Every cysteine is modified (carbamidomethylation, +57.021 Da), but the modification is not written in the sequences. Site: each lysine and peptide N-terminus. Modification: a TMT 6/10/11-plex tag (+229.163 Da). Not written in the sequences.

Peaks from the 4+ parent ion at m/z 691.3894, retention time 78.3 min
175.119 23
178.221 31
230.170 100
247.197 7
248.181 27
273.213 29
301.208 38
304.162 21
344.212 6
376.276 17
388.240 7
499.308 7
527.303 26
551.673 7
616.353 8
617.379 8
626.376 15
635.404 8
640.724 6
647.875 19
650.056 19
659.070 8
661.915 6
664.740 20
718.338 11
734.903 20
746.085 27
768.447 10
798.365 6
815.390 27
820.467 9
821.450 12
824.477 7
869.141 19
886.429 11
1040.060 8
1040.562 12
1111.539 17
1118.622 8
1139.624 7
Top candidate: APEPPKTDKPGAAPPSTEER
ID confidence: 0.90
PTMs: only the fixed ones | Theoretical neutral mass: 2761.5219 Da | Precursor error: +2.4 ppm | Share of listed intensity explained: 67% | Bonds covered: 9 of 19 | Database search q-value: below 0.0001 | Protein match: Mediator of RNA polymerase II transcription subunit 12 (Med12, A2AGH6) | Position in protein: 1765-1784 | Organism: Mus musculus | Neutral mass: 2761.528 Da | Order not fixed by the main ion series: P2-E3, P4-D8, P10-A12, P15-E18
Interpreted peaks:
230.170  intact tag
301.208  b1
273.213  a1
746.085  y17+++
815.390  y7
527.303  b3
175.119  y1
304.162  y2
734.903  y12++
650.056  b13+++
647.875  b8++
1111.539  y11
626.376  b12+++
821.450  y19+++
718.338  y6
886.429  y8
768.447  int(PPKTD)
820.467  b18+++
1118.622  y17++
499.308  a3
798.365  y7-NH3

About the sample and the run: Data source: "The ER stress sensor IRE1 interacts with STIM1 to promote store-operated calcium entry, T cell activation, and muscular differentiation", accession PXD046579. The biological material was derived from Mus musculus. Phosphoproteomic comparison of IRE1 knockout mouse embryonic fibroblasts with knockout cells re-expressing HA-tagged IRE1, grown in 25 mM glucose medium. Biological replicates of both genotypes were TMT-labelled, pooled and analysed in a single multiplexed run after phosphopeptide enrichment. Enzymatic digestion was performed using trypsin. Recorded with HCD fragmentation (instrument: Orbitrap Fusion Lumos).